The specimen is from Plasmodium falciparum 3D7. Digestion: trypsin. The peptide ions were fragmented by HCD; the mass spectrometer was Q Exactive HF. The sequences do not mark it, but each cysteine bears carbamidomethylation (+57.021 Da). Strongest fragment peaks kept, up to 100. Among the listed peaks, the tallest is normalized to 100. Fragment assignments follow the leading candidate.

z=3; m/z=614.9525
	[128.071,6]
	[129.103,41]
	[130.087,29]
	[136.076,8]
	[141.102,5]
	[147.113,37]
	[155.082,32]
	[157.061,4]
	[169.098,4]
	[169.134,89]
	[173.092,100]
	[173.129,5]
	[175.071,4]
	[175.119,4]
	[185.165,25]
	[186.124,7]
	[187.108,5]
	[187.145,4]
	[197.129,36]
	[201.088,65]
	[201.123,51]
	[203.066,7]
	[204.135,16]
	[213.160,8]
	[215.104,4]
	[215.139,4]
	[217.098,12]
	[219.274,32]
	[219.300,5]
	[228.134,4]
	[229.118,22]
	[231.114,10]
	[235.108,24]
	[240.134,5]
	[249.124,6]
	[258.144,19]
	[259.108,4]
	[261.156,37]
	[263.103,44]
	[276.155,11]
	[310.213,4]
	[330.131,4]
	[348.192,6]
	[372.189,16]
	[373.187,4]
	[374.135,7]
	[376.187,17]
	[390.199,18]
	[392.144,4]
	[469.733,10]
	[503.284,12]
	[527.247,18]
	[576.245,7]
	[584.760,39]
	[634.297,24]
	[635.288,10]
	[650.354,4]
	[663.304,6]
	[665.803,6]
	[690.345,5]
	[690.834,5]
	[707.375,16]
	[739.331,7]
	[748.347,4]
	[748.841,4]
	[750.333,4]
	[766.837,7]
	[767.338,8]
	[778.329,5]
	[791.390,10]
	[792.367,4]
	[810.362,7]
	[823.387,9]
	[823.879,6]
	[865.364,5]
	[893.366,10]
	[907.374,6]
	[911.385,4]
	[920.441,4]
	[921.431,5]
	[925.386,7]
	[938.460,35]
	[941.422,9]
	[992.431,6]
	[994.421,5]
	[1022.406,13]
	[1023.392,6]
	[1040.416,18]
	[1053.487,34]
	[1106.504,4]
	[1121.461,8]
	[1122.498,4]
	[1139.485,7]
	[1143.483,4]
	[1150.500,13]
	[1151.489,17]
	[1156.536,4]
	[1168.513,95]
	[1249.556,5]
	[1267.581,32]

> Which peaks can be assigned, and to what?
[(147.113, "y_1"), (276.155, "y_2"), (690.345, "y_5"), (791.390, "y_6"), (938.460, "y_7"), (469.733, "y_7^2"), (1053.487, "y_8"), (527.247, "y_8^2"), (1168.513, "y_9"), (584.760, "y_9^2"), (1267.581, "y_10"), (634.297, "y_10^2"), (690.834, "y_11^2"), (748.347, "y_12^2"), (201.088, "b_2"), (129.103, "y_1-H2O"), (130.087, "y_1-NH3"), (258.144, "y_2-H2O"), (259.108, "y_4-NH3^2"), (920.441, "y_7-H2O"), (921.431, "y_7-NH3"), (1150.500, "y_9-H2O"), (1151.489, "y_9-NH3"), (576.245, "y_9-NH3^2"), (173.092, "a_2"), (185.165, "internal IV-CO"), (187.108, "internal VN(deam)-CO"), (201.123, "internal DI-CO"), (213.160, "internal IV"), (215.104, "internal VN(deam)"), (229.118, "internal DI"), (231.114, "internal FT-H2O"), (235.108, "internal FD-CO"), (249.124, "internal FT"), (263.103, "internal FD"), (330.131, "internal VN(deam)D"), (374.135, "internal EFD-H2O"), (376.187, "internal FDI"), (392.144, "internal EFD"), (748.841, "y_12^2 13C")]

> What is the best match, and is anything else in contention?
AEFDIVN(deam)DFTREEEK
Confidence: confident

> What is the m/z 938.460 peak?
That's y_7 at m/z 938.460, in other words the last 7 residues (FTREEEK), charge 1+.